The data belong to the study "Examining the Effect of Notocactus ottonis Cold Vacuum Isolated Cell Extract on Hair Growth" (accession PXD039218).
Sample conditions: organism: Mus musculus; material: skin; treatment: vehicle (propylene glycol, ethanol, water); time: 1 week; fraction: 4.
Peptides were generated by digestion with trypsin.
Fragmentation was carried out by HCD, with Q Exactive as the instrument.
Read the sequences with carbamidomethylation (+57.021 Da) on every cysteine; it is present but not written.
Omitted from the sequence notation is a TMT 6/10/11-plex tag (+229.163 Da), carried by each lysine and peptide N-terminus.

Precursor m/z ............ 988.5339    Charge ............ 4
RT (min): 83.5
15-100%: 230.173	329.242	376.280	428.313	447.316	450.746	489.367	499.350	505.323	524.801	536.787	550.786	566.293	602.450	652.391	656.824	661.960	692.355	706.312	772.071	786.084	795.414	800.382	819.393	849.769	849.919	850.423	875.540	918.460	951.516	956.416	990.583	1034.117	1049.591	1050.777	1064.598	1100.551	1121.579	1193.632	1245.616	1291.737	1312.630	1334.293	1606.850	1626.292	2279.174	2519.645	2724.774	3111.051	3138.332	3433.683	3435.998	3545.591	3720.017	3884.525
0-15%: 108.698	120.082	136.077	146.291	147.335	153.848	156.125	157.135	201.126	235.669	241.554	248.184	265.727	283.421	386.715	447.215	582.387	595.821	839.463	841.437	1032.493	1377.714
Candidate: QREEQAEPDGTEVADKAAYLTSLN(deam)SADLLK (confidence 99%)
Elemental formula: C162[13C]12H283N40[15N]3O60; Calculated monoisotopic mass: 3950.0729 Da; Error: +8.5 ppm; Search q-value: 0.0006; Precursor neutral mass: 3950.106 Da; Residues whose order the peaks leave open: Q1-E4, A6-E7, P8-D9, G10-E12, A14-D15, T21-L23, S25-D27
Peak annotations: 376.280 = y1, 489.367 = y2, 602.450 = y3, 875.540 = y6, 990.583 = y7, 1291.737 = y10, 1034.117 = y15²⁺, 386.715 = b4²⁺, 450.746 = b5²⁺, 1100.551 = b7, 550.786 = b7²⁺, 1312.630 = b9, 656.824 = b9²⁺, 800.382 = b12²⁺, 849.919 = b13²⁺, 1121.579 = b16²⁺, 795.414 = b18³⁺, 849.769 = b19³⁺, 136.077 = imm. Y, 230.173 = intact tag, 850.423 = b13²⁺+i